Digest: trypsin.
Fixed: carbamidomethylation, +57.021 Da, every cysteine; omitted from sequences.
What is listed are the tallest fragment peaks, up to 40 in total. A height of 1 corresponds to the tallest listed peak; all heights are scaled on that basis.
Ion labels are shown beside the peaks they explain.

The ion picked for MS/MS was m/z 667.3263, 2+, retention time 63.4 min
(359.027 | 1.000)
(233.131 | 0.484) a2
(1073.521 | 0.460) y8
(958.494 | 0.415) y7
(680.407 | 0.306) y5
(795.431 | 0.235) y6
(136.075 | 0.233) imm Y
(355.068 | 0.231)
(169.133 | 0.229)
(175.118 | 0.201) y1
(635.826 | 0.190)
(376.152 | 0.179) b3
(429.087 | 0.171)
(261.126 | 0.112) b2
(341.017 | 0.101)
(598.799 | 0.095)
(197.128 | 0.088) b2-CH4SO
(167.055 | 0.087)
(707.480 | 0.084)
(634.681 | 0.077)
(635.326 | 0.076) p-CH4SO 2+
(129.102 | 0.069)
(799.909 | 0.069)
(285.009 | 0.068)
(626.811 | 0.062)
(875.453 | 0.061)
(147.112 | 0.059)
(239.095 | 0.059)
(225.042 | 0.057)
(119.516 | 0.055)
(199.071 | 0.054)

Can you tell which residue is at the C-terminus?
Arginine, R.

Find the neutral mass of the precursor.
First m/z − 1.00728, then × 2: 1332.638 Da.

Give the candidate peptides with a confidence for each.
- M(ox)LDYDYTIKR 99%

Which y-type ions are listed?
y1, y5, y6, y7 and y8.